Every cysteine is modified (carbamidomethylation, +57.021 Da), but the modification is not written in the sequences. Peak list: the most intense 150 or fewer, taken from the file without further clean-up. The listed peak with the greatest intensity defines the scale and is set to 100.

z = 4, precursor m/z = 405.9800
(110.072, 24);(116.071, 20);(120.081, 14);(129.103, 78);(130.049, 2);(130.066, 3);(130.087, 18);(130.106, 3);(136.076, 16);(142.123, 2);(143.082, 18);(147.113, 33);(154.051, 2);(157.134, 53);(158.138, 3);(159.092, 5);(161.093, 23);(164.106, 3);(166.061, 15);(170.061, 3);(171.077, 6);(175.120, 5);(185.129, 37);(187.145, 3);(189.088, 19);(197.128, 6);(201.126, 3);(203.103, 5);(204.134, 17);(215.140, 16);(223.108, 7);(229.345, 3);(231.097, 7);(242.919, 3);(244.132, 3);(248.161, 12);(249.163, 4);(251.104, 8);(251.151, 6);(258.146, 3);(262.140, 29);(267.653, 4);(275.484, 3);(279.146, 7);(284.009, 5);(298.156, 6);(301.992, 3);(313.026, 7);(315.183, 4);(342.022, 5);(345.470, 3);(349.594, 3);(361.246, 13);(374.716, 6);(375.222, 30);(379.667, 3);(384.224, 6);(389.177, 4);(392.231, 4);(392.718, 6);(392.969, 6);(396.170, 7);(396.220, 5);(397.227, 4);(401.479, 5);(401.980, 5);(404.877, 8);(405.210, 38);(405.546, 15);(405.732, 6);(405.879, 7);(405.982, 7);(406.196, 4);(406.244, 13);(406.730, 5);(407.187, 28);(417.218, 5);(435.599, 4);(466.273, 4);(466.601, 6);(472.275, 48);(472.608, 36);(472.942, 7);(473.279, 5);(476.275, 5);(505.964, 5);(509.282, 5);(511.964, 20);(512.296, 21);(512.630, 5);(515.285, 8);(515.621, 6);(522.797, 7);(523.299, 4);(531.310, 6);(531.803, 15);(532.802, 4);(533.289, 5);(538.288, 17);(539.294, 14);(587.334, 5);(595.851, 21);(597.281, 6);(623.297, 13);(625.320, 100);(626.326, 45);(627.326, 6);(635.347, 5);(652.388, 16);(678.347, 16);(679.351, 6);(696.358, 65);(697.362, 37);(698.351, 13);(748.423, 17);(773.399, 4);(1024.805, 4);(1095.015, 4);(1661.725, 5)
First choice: STEIKWKSGKDLTK
Posterior probability: 98%
PTMs: none; Precursor mass error: +1.6 ppm; Protein: Protein SET (SET, Q01105)
Identified fragments:
ion	m/z
y2-NH3(2+)	116.071
y1-H2O	129.103
y1-NH3	130.087
y1	147.113
immonium W	159.092
a2	161.093
b2-H2O	171.077
b2	189.088
y2	248.161
y2 isotope	249.163
y3	361.246
y7(2+)	374.716
y13(4+)	384.224
precursor-H2O(4+)	401.479
precursor(4+)	405.982
int TEIK	472.275
int TEIK isotope	473.279
y4	476.275
y13(3+)	511.964
y13(3+) isotope	512.296
y13(3+) 2nd isotope	512.630
y9-H2O(2+)	522.797
y9-H2O(2+) isotope	523.299
y9(2+)	531.803
y10(2+)	595.851
y11(2+)	652.388
y7	748.423

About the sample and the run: In terms of species, the sample is from Homo sapiens. The protease used was trypsin. Ions fragmented via HCD.